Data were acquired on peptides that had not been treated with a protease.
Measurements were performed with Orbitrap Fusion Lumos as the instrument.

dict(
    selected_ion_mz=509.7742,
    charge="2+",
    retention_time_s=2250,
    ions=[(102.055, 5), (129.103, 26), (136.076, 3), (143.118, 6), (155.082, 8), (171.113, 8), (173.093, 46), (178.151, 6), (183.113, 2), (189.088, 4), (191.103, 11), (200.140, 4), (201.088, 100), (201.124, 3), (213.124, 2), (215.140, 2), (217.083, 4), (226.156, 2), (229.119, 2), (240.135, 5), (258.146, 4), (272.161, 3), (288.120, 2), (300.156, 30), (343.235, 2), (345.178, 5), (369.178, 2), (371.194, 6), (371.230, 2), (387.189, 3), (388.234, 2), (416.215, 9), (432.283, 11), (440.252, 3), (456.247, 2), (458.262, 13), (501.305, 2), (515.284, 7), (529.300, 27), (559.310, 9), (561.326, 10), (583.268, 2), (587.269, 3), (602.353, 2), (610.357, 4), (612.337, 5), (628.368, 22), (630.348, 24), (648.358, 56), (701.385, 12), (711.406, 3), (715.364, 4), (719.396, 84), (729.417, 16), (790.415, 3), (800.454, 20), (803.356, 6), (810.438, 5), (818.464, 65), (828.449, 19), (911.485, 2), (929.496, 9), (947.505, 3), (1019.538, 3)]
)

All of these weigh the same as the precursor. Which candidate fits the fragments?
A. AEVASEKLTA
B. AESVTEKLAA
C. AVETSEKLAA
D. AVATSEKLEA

A: AEVASEKLTA. Matches (b and y ions) = 14 for A, 6 for B, 5 for C and 4 for D.

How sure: high, 99%
Identified fragments:
  102.055 imm(E)
  143.118 internal VA-CO
  171.113 internal VA
  173.093 a2
  189.088 internal SE-CO
  191.103 y2
  201.088 b2
  201.124 internal EV-CO
  215.140 internal LT
  217.083 internal SE
  229.119 internal EV
  240.135 internal EK-H2O
  258.146 internal EK
  272.161 a3
  288.120 internal ASE
  300.156 b3
  343.235 internal KLT
  345.178 internal SEK
  371.194 b4
  371.230 internal EKL
  387.189 internal EVAS
  416.215 internal ASEK
  432.283 y4
  456.247 b9-H2O²⁺
  458.262 internal SEKL
  561.326 y5
  587.269 b6
  630.348 y6-H2O
  648.358 y6
  701.385 y7-H2O
  715.364 b7
  719.396 y7
  800.454 y8-H2O
  810.438 b8-H2O
  818.464 y8
  828.449 b8
  911.485 b9-H2O
  929.496 b9
  947.505 y9